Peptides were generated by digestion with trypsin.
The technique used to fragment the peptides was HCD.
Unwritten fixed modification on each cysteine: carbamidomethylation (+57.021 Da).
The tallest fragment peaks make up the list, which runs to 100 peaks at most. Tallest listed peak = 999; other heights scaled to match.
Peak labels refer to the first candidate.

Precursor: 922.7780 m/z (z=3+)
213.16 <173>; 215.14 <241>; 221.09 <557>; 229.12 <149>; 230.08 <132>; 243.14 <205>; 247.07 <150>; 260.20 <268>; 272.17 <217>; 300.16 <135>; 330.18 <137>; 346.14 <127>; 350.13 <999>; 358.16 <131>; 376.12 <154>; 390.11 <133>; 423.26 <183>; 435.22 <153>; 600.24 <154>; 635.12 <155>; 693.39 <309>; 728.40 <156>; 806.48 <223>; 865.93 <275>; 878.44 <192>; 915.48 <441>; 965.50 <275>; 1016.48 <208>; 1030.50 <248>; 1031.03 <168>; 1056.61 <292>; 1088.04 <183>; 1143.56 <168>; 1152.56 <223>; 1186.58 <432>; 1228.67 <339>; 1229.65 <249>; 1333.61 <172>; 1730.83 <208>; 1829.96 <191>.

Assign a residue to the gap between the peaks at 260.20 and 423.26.
The interval measures 163.06 and matches tyrosine (Y), residue mass 163.06.

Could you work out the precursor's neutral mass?
Multiplying (m/z − 1.00728) by 3 gives a neutral mass of 2765.312 Da.

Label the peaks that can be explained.
260.20 y2 +IK | 423.26 y3 +Y | 693.39 y6 +GNV | 806.48 y7 +I | 1056.61 y9 +HI | 1228.67 y11 +GD | 728.40 y13++ +NI | 1730.83 y15 +CD | 865.93 y15++ | 1829.96 y16 +V | 915.48 y16++ | 1030.50 y18++ +MV | 1088.04 y19++ +D | 1152.56 y20++ +E | 221.09 b2 +YG | 350.13 b3 +E | 1143.56 y20-H2O++ | 215.14 int. EI-CO | 230.08 int. DN | 243.14 int. EI | 247.07 int. DM | 330.18 int. MVV | 346.14 int. DMV | 358.16 int. IED | 376.12 int. EDM | 390.11 int. CDN

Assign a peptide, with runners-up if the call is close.
YGEIEDMVVCDNIGDHIIGNVYIK
Estimated probability: 0.99

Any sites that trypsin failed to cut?
Count: 0.

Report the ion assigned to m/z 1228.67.
m/z 1228.67 is assigned as y11, that is, the last 11 residues (GDHIIGNVYIK), charge 1+.

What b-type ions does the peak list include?
b2 and b3.

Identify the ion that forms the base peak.
The m/z 350.13 peak is b3, meaning the first 3 residues (YGE), charge 1+.